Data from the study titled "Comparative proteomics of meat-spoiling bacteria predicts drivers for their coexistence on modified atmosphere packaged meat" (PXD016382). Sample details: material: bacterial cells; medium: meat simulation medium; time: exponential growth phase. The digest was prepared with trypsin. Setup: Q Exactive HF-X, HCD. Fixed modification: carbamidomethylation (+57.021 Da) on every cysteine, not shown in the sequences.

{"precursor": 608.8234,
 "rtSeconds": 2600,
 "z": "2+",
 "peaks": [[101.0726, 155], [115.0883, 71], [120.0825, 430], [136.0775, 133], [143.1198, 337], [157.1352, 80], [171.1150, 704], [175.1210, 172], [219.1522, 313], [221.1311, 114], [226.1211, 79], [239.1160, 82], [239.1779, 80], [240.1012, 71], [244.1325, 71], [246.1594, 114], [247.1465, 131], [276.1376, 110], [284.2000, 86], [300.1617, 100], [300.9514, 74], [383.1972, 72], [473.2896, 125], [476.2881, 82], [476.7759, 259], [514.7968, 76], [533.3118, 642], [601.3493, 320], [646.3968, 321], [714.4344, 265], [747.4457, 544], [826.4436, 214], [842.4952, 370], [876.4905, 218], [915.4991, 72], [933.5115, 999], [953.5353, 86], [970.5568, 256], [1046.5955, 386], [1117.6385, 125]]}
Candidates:
#1 AATFSTLTNYK [low]
Neutral mass: 1215.632 Da
Explained peaks: y7+ at 826.4436; b3+ at 244.1325; b3-H2O+ at 226.1211; a2+ at 115.0883; immonium F at 120.0825; immonium Y at 136.0775